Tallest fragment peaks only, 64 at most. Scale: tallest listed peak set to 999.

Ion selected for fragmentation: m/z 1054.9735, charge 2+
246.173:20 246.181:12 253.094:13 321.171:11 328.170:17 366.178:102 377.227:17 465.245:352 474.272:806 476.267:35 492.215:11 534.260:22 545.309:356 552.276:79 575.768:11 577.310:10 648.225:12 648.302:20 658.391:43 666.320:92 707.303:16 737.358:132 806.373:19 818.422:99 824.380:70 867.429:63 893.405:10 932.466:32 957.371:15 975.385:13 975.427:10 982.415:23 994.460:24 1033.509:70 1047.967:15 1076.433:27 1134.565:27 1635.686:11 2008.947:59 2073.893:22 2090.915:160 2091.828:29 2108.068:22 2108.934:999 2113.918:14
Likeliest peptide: HDIVSNASC(triox)TTNC(cam)LAPMVK
Assignment confidence: high, 90%
Modified residues: trioxidation on C9 and carbamidomethylation on C13 | Calculated monoisotopic mass: 2107.9337 Da | Error: -0.6 ppm | Matched intensity: 86% | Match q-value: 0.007 | Neutral mass: 2107.932 Da | Order not fixed by the main ion series: H1-D2, V18-K19
Ions assigned: y(2) 246.181; b(2) 253.094; internal PMV 328.170; b(3) 366.178; y(3) 377.227; b(4) 465.245; y(4) 474.272; b(5)-H2O 534.260; y(5) 545.309; b(5) 552.276; b(6)-H2O 648.302; y(6) 658.391; b(6) 666.320; b(7) 737.358; b(8)-H2O 806.373; y(7) 818.422; b(8) 824.380; y(8) 932.466; b(9)-H2O 957.371; b(9) 975.385; y(9) 1033.509; b(10) 1076.433; y(10) 1134.565; b(15) 1635.686; parent 2108.934

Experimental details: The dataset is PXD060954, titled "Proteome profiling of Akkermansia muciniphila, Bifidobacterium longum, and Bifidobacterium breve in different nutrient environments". The sample was prepared from Akkermansia muciniphila ATCC BAA-835. Digestion of the proteins employed trypsin. MS instrument: timsTOF Pro.